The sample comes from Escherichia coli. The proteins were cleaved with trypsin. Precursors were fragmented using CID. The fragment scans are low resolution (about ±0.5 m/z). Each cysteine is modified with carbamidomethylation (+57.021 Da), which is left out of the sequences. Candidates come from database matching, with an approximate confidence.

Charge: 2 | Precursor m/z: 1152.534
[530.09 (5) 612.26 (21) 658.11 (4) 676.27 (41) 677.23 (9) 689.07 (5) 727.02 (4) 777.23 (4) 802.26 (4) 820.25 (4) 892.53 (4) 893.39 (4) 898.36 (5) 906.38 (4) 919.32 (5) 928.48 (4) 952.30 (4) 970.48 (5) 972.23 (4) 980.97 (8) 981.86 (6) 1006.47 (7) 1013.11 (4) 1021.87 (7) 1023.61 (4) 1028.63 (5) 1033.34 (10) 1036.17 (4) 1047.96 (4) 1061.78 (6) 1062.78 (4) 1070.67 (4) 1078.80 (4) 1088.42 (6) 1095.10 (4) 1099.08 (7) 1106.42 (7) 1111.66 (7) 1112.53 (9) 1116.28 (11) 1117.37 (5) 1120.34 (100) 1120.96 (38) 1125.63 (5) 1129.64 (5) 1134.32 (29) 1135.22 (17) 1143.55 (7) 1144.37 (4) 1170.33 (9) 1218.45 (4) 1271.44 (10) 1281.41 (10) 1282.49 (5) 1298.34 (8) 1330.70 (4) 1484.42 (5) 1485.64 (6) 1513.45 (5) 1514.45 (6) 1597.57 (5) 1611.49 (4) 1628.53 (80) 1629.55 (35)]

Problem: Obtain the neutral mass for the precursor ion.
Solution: 2303.053 Da, which is the difference m/z − 1.00728 multiplied by 2.

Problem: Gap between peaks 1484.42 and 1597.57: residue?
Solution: The residue matching the gap of 113.15 is leucine or isoleucine (L/I), residue mass 113.08.

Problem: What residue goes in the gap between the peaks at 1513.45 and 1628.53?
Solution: The spacing comes out at 115.08. That corresponds to aspartate (D), residue mass 115.03.

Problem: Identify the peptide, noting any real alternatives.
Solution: ITESEFLWQHNQDPM[Oxidation]AVDK
Chance of being right: 99%

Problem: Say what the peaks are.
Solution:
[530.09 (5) [none] 612.26 (21) [none] 658.11 (4) [y(6)-H2O] 676.27 (41) [y(6)] 677.23 (9) [y(6) isotope] 689.07 (5) [b(6)-H2O] 727.02 (4) [none] 777.23 (4) [none] 802.26 (4) [b(7)-H2O] 820.25 (4) [b(7)] 892.53 (4) [none] 893.39 (4) [none] 898.36 (5) [none] 906.38 (4) [none] 919.32 (5) [y(8)] 928.48 (4) [none] 952.30 (4) [none] 970.48 (5) [none] 972.23 (4) [none] 980.97 (8) [y(16)++] 981.86 (6) [none] 1006.47 (7) [b(8)] 1013.11 (4) [none] 1021.87 (7) [none] 1023.61 (4) [none] 1028.63 (5) [none] 1033.34 (10) [y(9)] 1036.17 (4) [none] 1047.96 (4) [none] 1061.78 (6) [none] 1062.78 (4) [none] 1070.67 (4) [none] 1078.80 (4) [none] 1088.42 (6) [none] 1095.10 (4) [none] 1099.08 (7) [none] 1106.42 (7) [a(9)] 1111.66 (7) [none] 1112.53 (9) [none] 1116.28 (11) [b(9)-H2O] 1117.37 (5) [none] 1120.34 (100) [none] 1120.96 (38) [none] 1125.63 (5) [none] 1129.64 (5) [none] 1134.32 (29) [b(9)] 1135.22 (17) [b(9) isotope] 1143.55 (7) [precursor-H2O++] 1144.37 (4) [none] 1170.33 (9) [y(10)] 1218.45 (4) [none] 1271.44 (10) [b(10)] 1281.41 (10) [y(11)-NH3] 1282.49 (5) [y(11)-NH3 isotope] 1298.34 (8) [y(11)] 1330.70 (4) [none] 1484.42 (5) [y(12)] 1485.64 (6) [none] 1513.45 (5) [b(12)] 1514.45 (6) [b(12) isotope] 1597.57 (5) [y(13)] 1611.49 (4) [b(13)-NH3] 1628.53 (80) [b(13)] 1629.55 (35) [b(13) isotope]]